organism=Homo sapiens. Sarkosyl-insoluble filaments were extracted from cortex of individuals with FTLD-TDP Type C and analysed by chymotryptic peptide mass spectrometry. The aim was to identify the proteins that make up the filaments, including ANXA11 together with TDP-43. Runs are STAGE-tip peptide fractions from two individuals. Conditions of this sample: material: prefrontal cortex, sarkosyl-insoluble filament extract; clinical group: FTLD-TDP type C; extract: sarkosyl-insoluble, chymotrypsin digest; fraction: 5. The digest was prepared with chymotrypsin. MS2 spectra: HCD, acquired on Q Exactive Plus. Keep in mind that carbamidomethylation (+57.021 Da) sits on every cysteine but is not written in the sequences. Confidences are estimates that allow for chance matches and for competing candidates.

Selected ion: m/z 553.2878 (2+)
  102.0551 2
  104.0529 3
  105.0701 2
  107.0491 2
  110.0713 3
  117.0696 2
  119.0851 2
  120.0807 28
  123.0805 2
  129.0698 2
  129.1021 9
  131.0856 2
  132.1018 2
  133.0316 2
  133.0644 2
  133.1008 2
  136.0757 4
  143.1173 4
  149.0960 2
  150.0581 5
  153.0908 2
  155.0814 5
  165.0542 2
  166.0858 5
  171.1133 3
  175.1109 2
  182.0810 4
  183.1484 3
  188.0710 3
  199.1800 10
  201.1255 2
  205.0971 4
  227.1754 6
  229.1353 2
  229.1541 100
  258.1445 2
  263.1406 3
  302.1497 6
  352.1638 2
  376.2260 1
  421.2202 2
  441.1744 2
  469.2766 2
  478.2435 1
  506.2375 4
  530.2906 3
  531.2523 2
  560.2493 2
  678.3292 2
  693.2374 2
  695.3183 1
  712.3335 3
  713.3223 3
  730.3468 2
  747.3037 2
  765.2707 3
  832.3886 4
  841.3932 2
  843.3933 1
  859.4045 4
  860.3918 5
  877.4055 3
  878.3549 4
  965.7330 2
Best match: FGLGNSPGFPL (confidence 99%)
Modifications: none; Chemical formula: C53H76N12O14; Precursor error: +0.6 ppm; Intensity explained: 57%; Taxon: Homo sapiens; Measured neutral mass: 1104.561 Da
Marked peaks:
132.1018 y1
229.1541 y2
376.2260 y3
530.2906 y5
205.0971 b2
730.3468 b8
877.4055 b9
712.3335 b8-H2O
713.3223 b8-NH3
859.4045 b9-H2O
860.3918 b9-NH3
143.1173 internal GL-CO
155.0814 internal PG
171.1133 internal GL
302.1497 internal PGF
120.0807 immonium F